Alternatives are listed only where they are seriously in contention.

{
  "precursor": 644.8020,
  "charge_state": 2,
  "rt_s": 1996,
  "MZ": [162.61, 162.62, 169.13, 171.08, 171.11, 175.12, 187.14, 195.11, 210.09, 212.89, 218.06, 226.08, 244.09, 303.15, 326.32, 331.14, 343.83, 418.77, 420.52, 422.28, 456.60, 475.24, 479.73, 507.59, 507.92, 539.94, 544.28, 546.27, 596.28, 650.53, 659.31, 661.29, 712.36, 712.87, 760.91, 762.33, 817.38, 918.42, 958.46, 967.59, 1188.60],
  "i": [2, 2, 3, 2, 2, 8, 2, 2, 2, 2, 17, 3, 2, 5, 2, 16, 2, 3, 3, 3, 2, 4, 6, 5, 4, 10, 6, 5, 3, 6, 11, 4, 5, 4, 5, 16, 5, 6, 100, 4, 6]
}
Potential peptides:
* C(+57.02)GIPVTDAEGNR (high, 99%)
Precursor mass error: +1.3 ppm | Explained intensity: 57% | Stretches of unproven order: C1-G2, P4-V5, D7-N11
Fragment matches:
958.46 y9
218.06 b2
762.33 y7
331.14 b3
175.12 y1
479.73 y9++
303.15 a3
661.29 y6

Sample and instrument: Biological source: Carassius carassius. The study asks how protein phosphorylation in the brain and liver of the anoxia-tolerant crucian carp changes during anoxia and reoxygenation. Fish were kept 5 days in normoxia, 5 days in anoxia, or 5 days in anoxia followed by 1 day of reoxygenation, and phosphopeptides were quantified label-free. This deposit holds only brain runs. Sample conditions: material: brain; extract: phosphopeptides (TiO2 enrichment). The proteins had been digested by trypsin. Run on Q Exactive.